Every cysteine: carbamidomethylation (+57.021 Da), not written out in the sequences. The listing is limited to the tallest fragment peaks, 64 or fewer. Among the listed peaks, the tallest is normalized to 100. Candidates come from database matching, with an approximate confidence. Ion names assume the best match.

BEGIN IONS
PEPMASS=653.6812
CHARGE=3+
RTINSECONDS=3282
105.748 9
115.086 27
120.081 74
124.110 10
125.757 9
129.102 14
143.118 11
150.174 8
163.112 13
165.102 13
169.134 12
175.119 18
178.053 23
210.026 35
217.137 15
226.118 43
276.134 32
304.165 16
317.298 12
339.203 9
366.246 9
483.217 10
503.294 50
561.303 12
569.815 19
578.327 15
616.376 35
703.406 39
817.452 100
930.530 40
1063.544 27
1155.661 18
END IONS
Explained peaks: 120.081 is F immonium; 129.102 is a2; 175.119 is y1; 226.118 is PQ internal; 276.134 is FQ internal; 304.165 is b3; 339.203 is PQI internal; 503.294 is y4; 569.815 is y10-17(2+); 578.327 is y10(2+); 616.376 is y5; 703.406 is y6; 817.452 is y7; 930.530 is y8
Sequences that fit:
1) GVFQGISDPQINSLSQLR [0.90]
Modified residues: none | Calculated monoisotopic mass: 1958.0221 Da | Precursor mass error: -0.2 ppm | Residues whose order the peaks leave open: G1-F3, Q4-D8, P9-Q10, S15-L17

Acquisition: Proteins were digested with trypsin. Precursors were fragmented using HCD; instrument: Q Exactive.